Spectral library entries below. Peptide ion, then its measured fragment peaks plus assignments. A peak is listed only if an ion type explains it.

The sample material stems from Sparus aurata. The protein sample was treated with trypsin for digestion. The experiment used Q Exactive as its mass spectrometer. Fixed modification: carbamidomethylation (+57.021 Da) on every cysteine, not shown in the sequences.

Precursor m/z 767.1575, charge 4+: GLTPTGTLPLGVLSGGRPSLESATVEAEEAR
211.143; 13.7 = internal-LP | 215.137; 7.8 = internal-LT | 229.117; 11.8 = internal-VE | 244.164; 8.9 = a3
246.155; 25.6 = y2 | 268.164; 10.4 = internal-PLG | 272.159; 29.1 = b3 | 357.173; 12.7 = internal-TPTG
375.196; 13.8 = y3 | 452.248; 12.8 = b5-18 | 470.259; 16.7 = b5 | 504.238; 21.7 = y4
575.275; 63.4 = y5 | 686.306; 11.2 = y6-18 | 687.320; 30.9 = y13-18^2+ | 704.317; 100.0 = y6
723.400; 17.5 = b8-18 | 803.385; 36.6 = y7 | 871.423; 10.1 = y17-17^2+ | 879.929; 42.7 = y17^2+
904.432; 32.1 = y8 | 914.443; 17.6 = y18-18^2+ | 923.445; 92.6 = y18^2+ | 970.981; 9.7 = y19-18^2+
979.987; 47.6 = y19^2+ | 990.554; 10.5 = b11-18 | 1008.572; 8.6 = b11 | 1058.033; 27.0 = y21^2+
1062.497; 9.7 = y10 | 1089.624; 11.4 = b12-18 | 1114.577; 8.6 = y22^2+ | 1154.596; 12.6 = y23-17^2+
1163.099; 37.1 = y23^2+ | 1488.698; 7.9 = y14
Probability correct: 0.99